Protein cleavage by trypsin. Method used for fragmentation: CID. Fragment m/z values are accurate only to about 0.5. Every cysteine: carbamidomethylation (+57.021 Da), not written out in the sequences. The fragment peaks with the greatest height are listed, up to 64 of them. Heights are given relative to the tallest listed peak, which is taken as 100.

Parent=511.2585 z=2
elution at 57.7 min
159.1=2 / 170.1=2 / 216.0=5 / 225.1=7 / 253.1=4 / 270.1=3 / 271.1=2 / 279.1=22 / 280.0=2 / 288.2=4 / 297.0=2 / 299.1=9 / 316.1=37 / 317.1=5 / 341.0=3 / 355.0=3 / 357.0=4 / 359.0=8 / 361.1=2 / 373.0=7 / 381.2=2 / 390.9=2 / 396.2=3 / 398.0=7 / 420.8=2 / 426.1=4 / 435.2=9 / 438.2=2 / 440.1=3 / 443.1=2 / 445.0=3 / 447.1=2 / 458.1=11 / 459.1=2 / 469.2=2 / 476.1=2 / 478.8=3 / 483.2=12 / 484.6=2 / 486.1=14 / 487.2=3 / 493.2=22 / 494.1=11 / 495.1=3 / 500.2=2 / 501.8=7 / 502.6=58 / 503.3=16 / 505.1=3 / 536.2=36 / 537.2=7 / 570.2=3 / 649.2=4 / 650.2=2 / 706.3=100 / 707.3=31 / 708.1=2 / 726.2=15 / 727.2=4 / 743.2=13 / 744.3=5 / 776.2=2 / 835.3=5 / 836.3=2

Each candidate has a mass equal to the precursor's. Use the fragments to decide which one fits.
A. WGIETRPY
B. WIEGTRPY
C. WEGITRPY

(C)
The counts of b and y ions that match are 8 for A, 8 for B and 11 for C.

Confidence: very strong
Assigned peaks:
m/z 279.1: y2
m/z 316.1: b2
m/z 355.0: b3-H2O
m/z 373.0: b3
m/z 435.2: y3
m/z 458.1: a4
m/z 486.1: b4
m/z 487.2: b4 isotope
m/z 536.2: y4
m/z 537.2: y4 isotope
m/z 649.2: y5
m/z 650.2: y5 isotope
m/z 706.3: y6
m/z 707.3: y6 isotope
m/z 726.2: b6-NH3
m/z 727.2: b6-NH3 isotope
m/z 743.2: b6
m/z 744.3: b6 isotope
m/z 835.3: y7
m/z 836.3: y7 isotope